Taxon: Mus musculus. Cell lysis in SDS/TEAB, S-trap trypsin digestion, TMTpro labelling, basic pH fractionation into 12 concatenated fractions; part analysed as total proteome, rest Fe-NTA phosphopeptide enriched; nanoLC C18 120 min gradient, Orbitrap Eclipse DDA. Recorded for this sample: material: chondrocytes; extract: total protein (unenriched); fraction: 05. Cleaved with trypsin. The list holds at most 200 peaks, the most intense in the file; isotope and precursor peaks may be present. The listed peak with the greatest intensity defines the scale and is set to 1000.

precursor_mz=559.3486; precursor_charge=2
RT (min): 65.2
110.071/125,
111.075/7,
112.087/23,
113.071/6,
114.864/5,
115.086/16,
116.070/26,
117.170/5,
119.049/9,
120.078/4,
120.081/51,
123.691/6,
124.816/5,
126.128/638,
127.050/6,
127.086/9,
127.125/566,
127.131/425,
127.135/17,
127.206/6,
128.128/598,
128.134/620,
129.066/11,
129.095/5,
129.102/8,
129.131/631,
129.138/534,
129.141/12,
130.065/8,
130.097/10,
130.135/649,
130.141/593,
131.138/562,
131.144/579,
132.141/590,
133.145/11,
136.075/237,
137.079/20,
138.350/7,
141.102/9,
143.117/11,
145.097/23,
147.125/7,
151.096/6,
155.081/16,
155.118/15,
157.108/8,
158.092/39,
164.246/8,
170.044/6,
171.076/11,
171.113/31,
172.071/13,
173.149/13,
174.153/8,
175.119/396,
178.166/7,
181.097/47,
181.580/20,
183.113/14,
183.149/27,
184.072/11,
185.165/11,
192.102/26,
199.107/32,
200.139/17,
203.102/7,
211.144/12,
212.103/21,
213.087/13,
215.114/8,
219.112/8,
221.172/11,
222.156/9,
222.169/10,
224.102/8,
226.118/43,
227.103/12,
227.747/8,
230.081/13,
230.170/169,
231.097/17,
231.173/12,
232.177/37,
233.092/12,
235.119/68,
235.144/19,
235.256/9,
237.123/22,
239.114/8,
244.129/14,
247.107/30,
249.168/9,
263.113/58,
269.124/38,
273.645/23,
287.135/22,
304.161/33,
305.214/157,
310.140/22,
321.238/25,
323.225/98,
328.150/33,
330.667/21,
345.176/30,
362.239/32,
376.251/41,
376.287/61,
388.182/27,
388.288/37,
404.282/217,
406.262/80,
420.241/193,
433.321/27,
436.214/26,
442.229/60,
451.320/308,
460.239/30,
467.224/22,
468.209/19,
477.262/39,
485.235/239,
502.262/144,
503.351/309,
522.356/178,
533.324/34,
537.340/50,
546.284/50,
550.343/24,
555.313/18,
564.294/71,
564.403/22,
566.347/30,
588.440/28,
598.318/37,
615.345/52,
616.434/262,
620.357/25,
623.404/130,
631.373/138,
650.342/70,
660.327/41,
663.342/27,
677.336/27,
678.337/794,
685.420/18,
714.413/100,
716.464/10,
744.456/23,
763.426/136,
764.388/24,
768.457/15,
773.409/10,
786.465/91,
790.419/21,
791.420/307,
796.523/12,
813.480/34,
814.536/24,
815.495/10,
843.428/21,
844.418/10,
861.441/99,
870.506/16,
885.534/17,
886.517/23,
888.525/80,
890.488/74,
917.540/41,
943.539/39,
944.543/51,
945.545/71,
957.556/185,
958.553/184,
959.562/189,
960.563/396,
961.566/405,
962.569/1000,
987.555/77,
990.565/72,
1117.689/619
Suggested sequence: (tmtpro)-VVIPTER (prob. 0.99)
Precursor error: -0.1 ppm
Matched intensity: 54%
Cleavages seen: 5 of 6
From protein: U2 snRNP-associated SURP motif-containing protein (U2surp, Q6NV83)
Organism: Mus musculus
Precursor neutral mass: 1116.683 Da
Matched peaks: [(112.087, "R-NH3 immonium"), (126.128, "reporter"), (127.125, "reporter"), (127.131, "reporter"), (127.135, "reporter"), (128.128, "reporter"), (128.134, "reporter"), (129.131, "reporter"), (129.138, "reporter"), (129.141, "reporter"), (130.135, "reporter"), (130.141, "reporter"), (131.138, "reporter"), (131.144, "reporter"), (132.141, "reporter"), (133.145, "reporter"), (157.108, "y1-H2O"), (158.092, "y1-NH3"), (175.119, "y1"), (287.135, "y2-NH3"), (304.161, "y2"), (305.214, "cleaved tag"), (376.287, "a1"), (388.182, "y3-NH3"), (404.282, "b1"), (485.235, "y4-NH3"), (502.262, "y4"), (503.351, "b2"), (550.343, "precursor-H2O^2+"), (588.440, "a3"), (598.318, "y5-NH3"), (615.345, "y5"), (616.434, "b3"), (714.413, "y6"), (796.523, "b5-H2O"), (814.536, "b5"), (1117.689, "precursor")]
Likely co-fragmented peptide: (tmtpro)-DGSNIVYTAK(tmtpro) (3+, m/z 559.32): y1 451.320, b2 477.262, y2 522.356, b3 564.294, y3 623.404, b4 678.337, y4 786.465, b5 791.420, y5 885.534, b6 890.488